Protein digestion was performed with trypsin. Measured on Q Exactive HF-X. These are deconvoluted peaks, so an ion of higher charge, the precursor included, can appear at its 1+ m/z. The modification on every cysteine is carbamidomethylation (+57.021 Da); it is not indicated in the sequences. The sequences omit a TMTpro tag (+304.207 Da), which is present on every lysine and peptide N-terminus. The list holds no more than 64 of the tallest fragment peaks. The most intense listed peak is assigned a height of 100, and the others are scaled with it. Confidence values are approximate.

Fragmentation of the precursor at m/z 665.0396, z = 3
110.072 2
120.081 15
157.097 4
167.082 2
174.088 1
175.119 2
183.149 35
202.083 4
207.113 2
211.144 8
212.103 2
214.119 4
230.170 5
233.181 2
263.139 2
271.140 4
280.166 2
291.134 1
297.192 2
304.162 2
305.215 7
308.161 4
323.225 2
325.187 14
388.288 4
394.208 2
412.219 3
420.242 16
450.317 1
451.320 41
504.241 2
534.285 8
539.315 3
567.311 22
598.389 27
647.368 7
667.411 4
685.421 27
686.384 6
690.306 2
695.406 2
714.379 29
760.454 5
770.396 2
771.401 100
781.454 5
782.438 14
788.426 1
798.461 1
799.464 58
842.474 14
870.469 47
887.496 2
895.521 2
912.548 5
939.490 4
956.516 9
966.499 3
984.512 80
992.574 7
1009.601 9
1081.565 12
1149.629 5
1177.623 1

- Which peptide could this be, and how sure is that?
  DFFGVNPINSFK - 99%

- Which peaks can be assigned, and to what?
  m/z 120.081: immonium F
m/z 157.097: int GV
m/z 174.088: int NS-CO
m/z 183.149: int PI-CO
m/z 202.083: int NS
m/z 211.144: int PI
m/z 212.103: int NP
m/z 214.119: int VN
m/z 271.140: int GVN
m/z 305.215: tag ion
m/z 325.187: int NPI
m/z 412.219: int PINS
m/z 420.242: b(1)
m/z 451.320: y(1)
m/z 539.315: a(2)
m/z 567.311: b(2)
m/z 598.389: y(2)
m/z 667.411: y(3)-H2O
m/z 685.421: y(3)
m/z 686.384: a(3)
m/z 714.379: b(3)
m/z 771.401: b(4)
m/z 781.454: y(4)-H2O
m/z 782.438: y(4)-NH3
m/z 799.464: y(4)
m/z 842.474: a(5)
m/z 870.469: b(5)
m/z 895.521: y(5)-NH3
m/z 912.548: y(5)
m/z 956.516: a(6)
m/z 966.499: b(6)-H2O
m/z 984.512: b(6)
m/z 992.574: y(6)-NH3
m/z 1009.601: y(6)
m/z 1081.565: b(7)
m/z 1177.623: b(8)-NH3